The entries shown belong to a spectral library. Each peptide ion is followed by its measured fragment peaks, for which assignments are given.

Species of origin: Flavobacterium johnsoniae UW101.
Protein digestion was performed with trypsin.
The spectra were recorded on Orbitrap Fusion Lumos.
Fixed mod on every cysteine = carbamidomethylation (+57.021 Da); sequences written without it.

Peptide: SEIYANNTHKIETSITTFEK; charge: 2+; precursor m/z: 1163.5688
185.091	74
189.086	180 a2
217.081	999 b2
221.127	121 internal TF-CO
235.106	79 internal YA
240.133	116
249.122	155 internal TF
249.158	95 internal IY-CO
258.143	371 y2-H2O
266.160	127 internal HK
276.154	273 y2
277.116	95 internal FE
277.154	114 internal IY
284.159	62
301.128	68
302.169	86 a3
330.164	744 b3
332.159	108
385.206	65
423.221	489 y3
451.179	60
465.231	84 a4
493.226	163 b4
524.268	439 y4
564.263	110 b5
595.291	68
625.315	522 y5
666.327	77
738.398	104 y6
825.428	141 y7
829.392	77
837.417	70
908.456	80 y8-H2O
917.460	60 y16(2+)
926.473	217 y8
942.471	80
985.431	69
998.995	69 y17(2+)
1002.456	89 a9
1012.440	77 b9-H2O
1030.452	161 b9
1037.507	62 y9-H2O
1055.519	337 y9
1056.039	64
1141.523	154 b10-NH3
1150.588	67 y10-H2O
1154.562	72 prec-H2O(2+)
1155.065	166 prec-NH3(2+)
1158.545	366 b10
1168.599	361 y10
1253.616	132 b11-H2O
1254.611	137 b11-NH3
1271.625	141 b11
1296.691	290 y11
1372.675	71 a12
1383.648	73 b12-NH3
1400.667	145 b12
1433.750	197 y12
1534.797	100 y13
1570.737	70 b14-H2O
1588.749	63 b14
1701.825	63 b15
1762.881	73 y15
1833.909	91 y16
Reliability: near certain